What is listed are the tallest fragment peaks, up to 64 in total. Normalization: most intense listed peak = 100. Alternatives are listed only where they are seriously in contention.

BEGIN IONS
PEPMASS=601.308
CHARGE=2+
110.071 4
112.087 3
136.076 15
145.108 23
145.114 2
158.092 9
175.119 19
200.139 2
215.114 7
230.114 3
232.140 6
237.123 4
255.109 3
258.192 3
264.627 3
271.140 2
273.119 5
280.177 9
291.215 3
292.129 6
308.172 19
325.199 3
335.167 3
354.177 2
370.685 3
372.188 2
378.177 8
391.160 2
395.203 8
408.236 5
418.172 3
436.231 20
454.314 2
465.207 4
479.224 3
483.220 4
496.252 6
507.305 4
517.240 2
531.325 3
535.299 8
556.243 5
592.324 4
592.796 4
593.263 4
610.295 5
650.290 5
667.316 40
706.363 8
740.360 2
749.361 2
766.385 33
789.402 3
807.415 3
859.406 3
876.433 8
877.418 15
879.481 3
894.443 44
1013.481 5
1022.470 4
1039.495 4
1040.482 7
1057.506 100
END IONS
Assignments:
175.119 y1 +R
232.140 y2 +G
395.203 y3 +Y
496.252 y4 +T
610.295 y5 +N
667.316 y6 +G
766.385 y7 +V
894.443 y8 +Q
308.172 b1 +[iTRAQ4plex]-Y
436.231 b2 +Q
535.299 b3 +V
592.324 b4 +G
706.363 b5 +N
807.415 b6 +T
158.092 y1-NH3
215.114 y2-NH3
378.177 y3-NH3
479.224 y4-NH3
593.263 y5-NH3
650.290 y6-NH3
749.361 y7-NH3
876.433 y8-H2O
877.418 y8-NH3
789.402 b6-H2O
280.177 a1
408.236 a2
507.305 a3
592.796 prec-NH3²⁺
255.109 int. GNT-H2O
271.140 int. VGN
273.119 int. GNT
372.188 int. VGNT
112.087 imm R-NH3
136.076 imm Y
145.108 whole tag
Sequence: [iTRAQ4plex]-YQVGNTYGR, probability 0.99
Modifications: an iTRAQ 4-plex tag on the N-terminus
Molecular formula: C50[13C]3H80N15[15N]O16
Calculated monoisotopic mass: 1200.6009 Da
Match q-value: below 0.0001
Protein: Ciliary microtubule inner protein 2A (Cimip2a, Q9D4K5)
Protein positions: 29-37
Protein's organism: Mus musculus
Observed mass: 1200.601 Da
Residues the ladder does not order: none

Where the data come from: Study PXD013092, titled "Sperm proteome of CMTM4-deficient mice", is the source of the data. Sampled organism(s): Mus musculus. Experimental condition: material: sperm; itraq mix: Cmtm4 knockout and wild type. The peptides come from proteins digested with trypsin. Data acquired on Q Exactive.